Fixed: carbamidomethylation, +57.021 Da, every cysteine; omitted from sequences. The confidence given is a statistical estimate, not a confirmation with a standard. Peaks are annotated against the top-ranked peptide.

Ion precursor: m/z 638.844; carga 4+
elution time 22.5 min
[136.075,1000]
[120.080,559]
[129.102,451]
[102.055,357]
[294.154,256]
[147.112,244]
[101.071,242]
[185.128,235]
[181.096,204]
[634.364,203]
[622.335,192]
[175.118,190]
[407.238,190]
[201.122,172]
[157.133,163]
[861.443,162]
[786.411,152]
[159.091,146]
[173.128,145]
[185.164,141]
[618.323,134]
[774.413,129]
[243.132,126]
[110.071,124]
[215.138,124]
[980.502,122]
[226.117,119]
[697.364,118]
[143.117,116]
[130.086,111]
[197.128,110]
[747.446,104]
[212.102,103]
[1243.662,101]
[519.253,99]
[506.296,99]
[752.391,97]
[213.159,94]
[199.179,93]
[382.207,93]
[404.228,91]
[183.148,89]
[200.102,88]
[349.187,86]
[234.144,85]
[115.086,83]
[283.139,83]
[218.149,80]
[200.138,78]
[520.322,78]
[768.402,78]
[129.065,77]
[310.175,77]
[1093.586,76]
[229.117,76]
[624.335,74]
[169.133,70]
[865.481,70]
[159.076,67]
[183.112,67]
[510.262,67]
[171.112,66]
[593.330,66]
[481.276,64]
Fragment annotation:
y1: 147.112
y2: 310.175
y4: 506.296
y5: 593.330
b2: 213.159
y1-H2O: 129.102
y1-NH3: 130.086
a2: 185.164
imm(Q): 101.071
imm(E): 102.055
imm(Y): 136.075
Best hit: VIAQALADGVPQGVIEAAQQSPVYK - 0.60
Observed mass: 2551.347 Da

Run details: Protease used: trypsin. How were the spectra acquired? On Q Exactive HF, using HCD.